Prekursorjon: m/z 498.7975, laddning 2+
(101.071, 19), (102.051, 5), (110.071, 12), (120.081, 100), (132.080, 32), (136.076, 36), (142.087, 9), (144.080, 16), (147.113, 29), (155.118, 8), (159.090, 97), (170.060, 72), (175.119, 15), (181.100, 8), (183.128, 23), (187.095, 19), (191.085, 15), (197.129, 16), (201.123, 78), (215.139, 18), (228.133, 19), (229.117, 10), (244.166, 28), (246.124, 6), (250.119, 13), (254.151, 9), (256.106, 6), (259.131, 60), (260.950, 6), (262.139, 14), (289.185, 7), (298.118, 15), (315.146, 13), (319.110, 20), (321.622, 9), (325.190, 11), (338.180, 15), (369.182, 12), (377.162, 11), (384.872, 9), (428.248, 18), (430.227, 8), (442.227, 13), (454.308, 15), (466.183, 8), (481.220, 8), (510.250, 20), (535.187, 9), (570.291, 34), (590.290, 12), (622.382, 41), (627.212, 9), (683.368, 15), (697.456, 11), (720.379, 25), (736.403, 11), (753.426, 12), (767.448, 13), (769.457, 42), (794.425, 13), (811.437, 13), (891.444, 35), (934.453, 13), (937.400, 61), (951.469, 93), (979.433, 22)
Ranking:
1. NLFPAPLPK, probability 95%
Precursor mass error: +0.0 ppm | Protein match: NAD(P) transhydrogenase, mitochondrial (NNT, A0AAD8CED4) | Position in protein: 430-438 | Residues the ladder does not order: N1-L2, P4-A5, P6-L7
Fragment matches:
* 147.113 = y1
* 244.166 = y2
* 454.308 = y4
* 622.382 = y6
* 769.457 = y7
* 228.133 = b2
* 753.426 = b7
* 736.403 = b7-NH3
* 120.081 = imm(F)

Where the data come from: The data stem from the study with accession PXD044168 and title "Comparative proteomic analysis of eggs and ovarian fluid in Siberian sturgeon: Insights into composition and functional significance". Taxonomy: Acipenser baerii. Enzyme: trypsin. Acquisition instrument: Orbitrap Exploris 480.